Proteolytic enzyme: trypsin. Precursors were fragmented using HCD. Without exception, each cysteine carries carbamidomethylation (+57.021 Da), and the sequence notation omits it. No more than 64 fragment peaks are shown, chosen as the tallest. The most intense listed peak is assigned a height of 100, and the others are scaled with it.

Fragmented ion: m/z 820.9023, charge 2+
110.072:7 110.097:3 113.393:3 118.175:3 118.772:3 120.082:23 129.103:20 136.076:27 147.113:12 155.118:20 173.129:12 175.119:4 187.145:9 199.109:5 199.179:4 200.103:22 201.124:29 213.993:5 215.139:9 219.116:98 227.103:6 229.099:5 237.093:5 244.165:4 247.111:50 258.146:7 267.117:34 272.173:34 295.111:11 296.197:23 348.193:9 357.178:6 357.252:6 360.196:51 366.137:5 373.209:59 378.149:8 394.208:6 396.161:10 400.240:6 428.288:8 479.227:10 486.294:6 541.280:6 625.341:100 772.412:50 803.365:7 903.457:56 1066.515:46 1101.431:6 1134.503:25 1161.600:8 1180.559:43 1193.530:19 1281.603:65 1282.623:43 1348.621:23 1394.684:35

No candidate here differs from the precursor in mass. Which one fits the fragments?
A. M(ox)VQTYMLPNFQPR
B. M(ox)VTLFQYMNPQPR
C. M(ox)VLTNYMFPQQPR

Option C.

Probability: 99%
Assigned peaks:
- imm(F), 120.082
- imm(Y), 136.076
- y1+, 175.119
- int. LT-CO, 187.145
- int. LT, 215.139
- a2+, 219.116
- b2-H2O+, 229.099
- b2+, 247.111
- int. YM-CO, 267.117
- y2+, 272.173
- int. YM, 295.111
- b3-CH4SO+, 296.197
- b3+, 360.196
- y5+, 625.341
- y6+, 772.412
- y7+, 903.457
- y8+, 1066.515
- y9+, 1180.559
- y10+, 1281.603
- y11+, 1394.684